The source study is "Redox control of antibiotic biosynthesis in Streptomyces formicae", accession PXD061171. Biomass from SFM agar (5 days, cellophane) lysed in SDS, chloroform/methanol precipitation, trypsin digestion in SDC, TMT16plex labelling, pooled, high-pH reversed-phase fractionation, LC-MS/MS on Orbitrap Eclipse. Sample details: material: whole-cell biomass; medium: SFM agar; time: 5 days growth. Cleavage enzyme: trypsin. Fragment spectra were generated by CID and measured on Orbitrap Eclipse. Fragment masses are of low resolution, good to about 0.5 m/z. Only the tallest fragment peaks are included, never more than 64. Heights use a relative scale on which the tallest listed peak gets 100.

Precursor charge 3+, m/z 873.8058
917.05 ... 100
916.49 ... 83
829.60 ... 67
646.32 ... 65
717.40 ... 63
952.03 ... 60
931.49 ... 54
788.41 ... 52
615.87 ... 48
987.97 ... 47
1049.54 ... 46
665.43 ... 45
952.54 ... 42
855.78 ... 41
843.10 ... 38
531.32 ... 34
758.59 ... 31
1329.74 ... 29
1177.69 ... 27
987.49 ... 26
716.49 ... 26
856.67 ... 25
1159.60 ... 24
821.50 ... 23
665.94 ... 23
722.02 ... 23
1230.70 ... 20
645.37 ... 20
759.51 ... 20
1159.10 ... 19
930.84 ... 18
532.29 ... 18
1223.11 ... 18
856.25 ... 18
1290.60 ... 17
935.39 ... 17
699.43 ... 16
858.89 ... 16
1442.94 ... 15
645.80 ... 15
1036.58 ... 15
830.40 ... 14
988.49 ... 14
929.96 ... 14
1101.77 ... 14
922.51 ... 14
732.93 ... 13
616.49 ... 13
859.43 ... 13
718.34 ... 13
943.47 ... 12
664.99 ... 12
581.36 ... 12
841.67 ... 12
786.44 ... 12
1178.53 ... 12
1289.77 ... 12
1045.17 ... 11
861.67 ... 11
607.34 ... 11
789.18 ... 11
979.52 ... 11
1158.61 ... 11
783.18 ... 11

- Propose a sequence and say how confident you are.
    [TMTpro]-VAQLIGTNEVLQNFAADDLQR (confident)

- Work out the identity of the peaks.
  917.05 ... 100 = none
916.49 ... 83 = b14^2+
829.60 ... 67 = b5
646.32 ... 65 = y5
717.40 ... 63 = y6
952.03 ... 60 = b15^2+
931.49 ... 54 = none
788.41 ... 52 = y7
615.87 ... 48 = none
987.97 ... 47 = b16^2+
1049.54 ... 46 = y9
665.43 ... 45 = b10^2+
952.54 ... 42 = none
855.78 ... 41 = none
843.10 ... 38 = b13^2+
531.32 ... 34 = y4
758.59 ... 31 = none
1329.74 ... 29 = b10
1177.69 ... 27 = y10
987.49 ... 26 = none
716.49 ... 26 = b4
856.67 ... 25 = none
1159.60 ... 24 = none
821.50 ... 23 = none
665.94 ... 23 = none
722.02 ... 23 = b11^2+
1230.70 ... 20 = b9
645.37 ... 20 = none
759.51 ... 20 = none
1159.10 ... 19 = b19^2+
930.84 ... 18 = none
532.29 ... 18 = none
1223.11 ... 18 = b20^2+
856.25 ... 18 = none
1290.60 ... 17 = y11
935.39 ... 17 = y8
699.43 ... 16 = b4-NH3 or y6-H2O
858.89 ... 16 = none
1442.94 ... 15 = b11
645.80 ... 15 = y11^2+
1036.58 ... 15 = none
830.40 ... 14 = none
988.49 ... 14 = none
929.96 ... 14 = none
1101.77 ... 14 = b8
922.51 ... 14 = none
732.93 ... 13 = none
616.49 ... 13 = none
859.43 ... 13 = none
718.34 ... 13 = y6 13C
943.47 ... 12 = none
664.99 ... 12 = none
581.36 ... 12 = none
841.67 ... 12 = none
786.44 ... 12 = none
1178.53 ... 12 = y10 13C
1289.77 ... 12 = none
1045.17 ... 11 = b17^2+
861.67 ... 11 = none
607.34 ... 11 = none
789.18 ... 11 = none
979.52 ... 11 = none
1158.61 ... 11 = none
783.18 ... 11 = none

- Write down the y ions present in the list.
  y4, y5, y6, y7, y8, y9, y10 and y11.

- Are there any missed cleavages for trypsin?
  No missed cleavages.

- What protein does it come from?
  Tellurium resistance protein (KY5_0442, A0A291Q151), residues 56 to 76.